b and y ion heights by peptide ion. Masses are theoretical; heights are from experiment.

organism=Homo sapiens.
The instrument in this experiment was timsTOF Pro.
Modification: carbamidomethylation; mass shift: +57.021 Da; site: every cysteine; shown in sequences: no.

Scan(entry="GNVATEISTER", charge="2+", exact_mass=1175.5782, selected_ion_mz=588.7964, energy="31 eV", mass_to_charge=[572.267,271.140,304.162,906.453,605.325,492.241,835.416,734.368], rel=[100,91,87,67,66,56,53,41], label=["b6","b3","y2","y8","y5","y4","y7","y6"])

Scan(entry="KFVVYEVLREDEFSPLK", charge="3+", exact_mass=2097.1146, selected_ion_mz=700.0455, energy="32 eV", mass_to_charge=[911.983,862.449,835.420,754.393,871.443,985.517,375.239], rel=[100,78,76,66,64,53,52], label=["y15++","y14++","y7","b12++","b14++","y16++","b3"])

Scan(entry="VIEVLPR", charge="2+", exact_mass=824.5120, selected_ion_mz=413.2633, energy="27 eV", mass_to_charge=[613.367,342.202,385.256,726.451,272.172,484.324], rel=[100,70,67,57,52,37], label=["y5","b3","y3","y6","y2","y4"])

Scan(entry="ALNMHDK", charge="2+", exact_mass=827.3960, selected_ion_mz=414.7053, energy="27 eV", mass_to_charge=[757.366,399.199,682.298,299.171,644.282,530.239], rel=[100,81,53,52,47,12], label=["y6","y3","b6","b3","y5","y4"])

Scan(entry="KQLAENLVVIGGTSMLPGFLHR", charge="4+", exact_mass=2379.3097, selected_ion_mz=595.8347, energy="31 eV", mass_to_charge=[726.405,425.262,839.489,995.588,693.372,797.452,742.906,608.319,583.351,896.520,370.245,970.529,1215.630,441.282,570.325,554.840,684.367,970.525,1057.561,629.352,1158.609,1272.652], rel=[100,56,42,40,35,34,33,32,29,29,28,28,25,25,25,24,22,21,19,11,10,8], label=["y6","y3","y7","b9","y13++","b7","y14++","y11++","b11++","b8","b3","y8","y11","b4","b5","b10++","b6","y18++","y9","y5","y10","y12"])

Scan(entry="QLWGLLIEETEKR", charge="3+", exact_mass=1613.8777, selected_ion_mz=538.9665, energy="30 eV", mass_to_charge=[791.389,662.347,509.282,594.335,1017.557,303.214,1187.663,432.257,533.304,904.473,485.251], rel=[100,70,45,37,37,37,35,35,28,22,20], label=["y6","y5","y8++","y10++","y8","y2","y10","y3","y4","y7","b4"])

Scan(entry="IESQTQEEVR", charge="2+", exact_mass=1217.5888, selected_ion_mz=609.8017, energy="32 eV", mass_to_charge=[532.273,330.166,403.230,761.379,976.469,1105.512], rel=[100,72,64,64,59,57], label=["y4","b3","y3","y6","y8","y9"])

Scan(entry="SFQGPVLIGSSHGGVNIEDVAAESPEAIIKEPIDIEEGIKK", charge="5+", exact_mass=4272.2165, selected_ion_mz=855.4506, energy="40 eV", mass_to_charge=[699.896,961.546,703.398,1005.062,1140.620,1247.668,662.836,445.313,1069.583,931.509,1141.646,420.188,1381.685,712.370,913.019,1105.102,1270.689,890.455,842.477,947.968,616.309,816.483,986.531,1398.784,729.393], rel=[100,90,83,80,70,63,60,59,59,58,55,54,54,51,49,47,47,43,42,38,37,28,28,28,26], label=["y12++","y17++","y6","y18++","y21++","y23++","b14++","y4","y19++","y8","y10","b4","b28++","b15++","y16++","y20++","y11","b18++","b8","b19++","b6","y7","b10","y12","b7"])

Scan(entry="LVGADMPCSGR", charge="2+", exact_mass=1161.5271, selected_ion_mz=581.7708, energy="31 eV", mass_to_charge=[576.256,456.245,707.296,950.382,822.323,1049.450,213.160,270.181,479.203,684.339,893.360,587.286], rel=[100,59,45,43,35,33,29,27,26,25,24,21], label=["y5","b5","y6","y9","y7","y10","b2","b3","y4","b7","y8","b6"])

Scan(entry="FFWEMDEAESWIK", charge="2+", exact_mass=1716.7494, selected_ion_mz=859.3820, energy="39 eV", mass_to_charge=[295.144,1108.498,1237.541,977.457,1423.620,733.388,662.351,862.430], rel=[100,99,78,64,63,62,57,44], label=["b2","y9","y10","y8","y11","y6","y5","y7"])